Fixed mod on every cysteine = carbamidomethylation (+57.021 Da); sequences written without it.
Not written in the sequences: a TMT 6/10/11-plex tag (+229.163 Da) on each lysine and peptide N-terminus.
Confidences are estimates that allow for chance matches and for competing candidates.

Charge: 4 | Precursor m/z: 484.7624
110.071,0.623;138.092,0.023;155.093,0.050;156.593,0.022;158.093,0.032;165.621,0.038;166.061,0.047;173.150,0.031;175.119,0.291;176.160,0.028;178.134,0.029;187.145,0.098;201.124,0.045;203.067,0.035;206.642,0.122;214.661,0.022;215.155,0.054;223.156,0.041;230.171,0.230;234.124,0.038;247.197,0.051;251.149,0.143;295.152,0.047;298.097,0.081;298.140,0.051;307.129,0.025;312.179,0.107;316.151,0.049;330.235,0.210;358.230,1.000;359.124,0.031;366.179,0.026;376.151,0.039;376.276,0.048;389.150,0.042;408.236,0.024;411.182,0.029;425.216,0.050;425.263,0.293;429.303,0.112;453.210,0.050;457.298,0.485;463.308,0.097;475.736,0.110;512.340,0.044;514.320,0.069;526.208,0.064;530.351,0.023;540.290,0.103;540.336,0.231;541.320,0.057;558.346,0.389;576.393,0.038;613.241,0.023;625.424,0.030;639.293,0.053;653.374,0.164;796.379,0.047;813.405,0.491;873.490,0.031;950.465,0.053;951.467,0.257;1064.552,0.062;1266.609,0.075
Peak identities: y1 = 175.119, y2 = 312.179, y2^2+ = 156.593, y3 = 425.263, y4 = 540.290, y5 = 653.374, y6 = 813.405, y7 = 950.465, y7^2+ = 475.736, b1 = 358.230, b2 = 457.298, b3 = 558.346, b6 = 873.490, y1-NH3 = 158.093, y2-NH3 = 295.152, y3-NH3 = 408.236, y6-NH3 = 796.379, b3-H2O = 540.336, b3-NH3 = 541.320, a1 = 330.235, a2 = 429.303, a3 = 530.351, internal VT = 201.124, internal SD = 203.067, internal LH-CO = 223.156, internal LH = 251.149, internal HC = 298.097, internal LSD-H2O = 298.140, internal LSD = 316.151, internal DLH = 366.179, internal CLD = 389.150, internal LHC = 411.182, internal SDLH = 453.210, internal DLHC = 526.208, imm(H) = 110.071, intact tag = 230.171
Ranking: {"QVTLSDLHCLDLHR": "very high"}
Calculated mass: 1935.0199 Da
Precursor mass error: +0.3 ppm
Matched intensity: 79%
Source protein: Kelch domain-containing protein 4 (KLHDC4, Q8TBB5)
Residues: 457-470
Measured neutral mass: 1935.020 Da

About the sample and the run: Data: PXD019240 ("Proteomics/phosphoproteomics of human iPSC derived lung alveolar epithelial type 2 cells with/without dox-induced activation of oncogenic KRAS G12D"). Origin (species): Homo sapiens. Experimental condition: strain: iPSC line with NKX2-1 GFP and SFTPC tdTomato reporters; material: iPSC-derived alveolar epithelial type 2 cells; genotype: doxycycline-inducible KRAS G12D in AAVS1; extract: whole proteome; tmt mix: doxycycline vs vehicle. The digesting enzyme was trypsin. Spectra were acquired on Q Exactive HF-X. The peak lists were processed by MaxQuant, which moves fragments of known charge to their 1+ m/z.